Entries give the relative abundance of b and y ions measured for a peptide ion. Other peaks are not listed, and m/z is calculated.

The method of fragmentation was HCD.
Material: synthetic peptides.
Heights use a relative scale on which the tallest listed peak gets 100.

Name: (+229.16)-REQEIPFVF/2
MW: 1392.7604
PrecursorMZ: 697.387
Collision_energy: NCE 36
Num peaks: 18
166.086 10 y1
265.155 10 y2
386.271 3 b1
386.711 48 b4²⁺
412.223 1 y3
443.253 38 b5²⁺
491.780 100 b6²⁺
509.276 6 y4
515.314 3 b2
565.314 75 b7²⁺
614.848 16 b8²⁺
622.360 1 y5
643.372 4 b3
772.415 57 b4
885.499 37 b5
982.552 2 b6
1129.620 32 b7
1228.689 3 b8

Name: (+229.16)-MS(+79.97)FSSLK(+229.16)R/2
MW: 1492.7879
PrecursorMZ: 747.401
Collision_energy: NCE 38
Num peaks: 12
175.119 100 y1
361.211 90 b1
410.266 3 y5²⁺
483.800 16 y6²⁺
528.209 5 b2
532.377 12 y2
567.299 5 y7²⁺
645.461 11 y3
660.345 5 b7²⁺
732.493 15 y4
819.525 16 y5
966.593 34 y6

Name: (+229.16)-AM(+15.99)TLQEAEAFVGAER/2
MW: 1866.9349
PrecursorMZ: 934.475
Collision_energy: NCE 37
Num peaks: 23
175.119 100 y1
301.207 74 b1
304.162 9 y2
375.199 9 y3
432.220 27 y4
448.243 10 b2
531.289 16 y5
549.290 13 b3
662.374 16 b4
678.357 14 y6
749.394 55 y7
790.433 13 b5
878.437 13 y8
919.476 11 b6
949.474 50 y9
990.513 6 b7
1078.516 27 y10
1119.555 7 b8
1190.592 14 b9
1206.575 33 y11
1319.659 54 y12
1337.661 5 b10
1420.707 26 y13

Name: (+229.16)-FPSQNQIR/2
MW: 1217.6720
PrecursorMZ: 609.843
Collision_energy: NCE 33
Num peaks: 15
175.119 40 y1
288.203 4 y2
377.239 100 b1
416.262 2 y3
421.728 7 y7²⁺
474.291 2 b2
530.305 2 y4
561.323 6 b3
658.363 2 y5
689.382 8 b4
745.395 3 y6
803.425 5 b5
842.448 59 y7
931.484 9 b6
1044.568 5 b7

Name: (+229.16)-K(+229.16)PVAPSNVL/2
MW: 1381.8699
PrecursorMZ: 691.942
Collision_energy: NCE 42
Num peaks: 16
132.102 2 y1
231.170 8 y2
427.797 100 b4²⁺
476.323 13 b5²⁺
519.839 54 b6²⁺
529.298 7 y5
576.861 93 b7²⁺
587.428 82 b1
600.335 2 y6
626.395 9 b8²⁺
684.481 6 b2
783.549 23 b3
796.456 2 y8
854.586 27 b4
1038.671 4 b6
1152.714 8 b7

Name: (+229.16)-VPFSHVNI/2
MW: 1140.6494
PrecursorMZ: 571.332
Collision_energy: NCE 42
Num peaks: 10
246.145 5 y2
329.239 85 b1
399.229 21 b5²⁺
426.291 5 b2
448.763 2 b6²⁺
505.785 2 b7²⁺
569.304 1 y5
573.360 33 b3
660.392 100 b4
797.451 7 b5

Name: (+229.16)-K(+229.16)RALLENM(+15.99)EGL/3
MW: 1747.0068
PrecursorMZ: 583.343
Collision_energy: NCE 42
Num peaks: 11
132.102 35 y1
189.123 26 y2
372.268 6 b2²⁺
407.787 4 b3²⁺
464.329 8 b4²⁺
520.871 10 b5²⁺
585.392 51 b6²⁺
587.428 1 b1
642.414 100 b7²⁺
715.931 3 b8²⁺
780.453 1 b9²⁺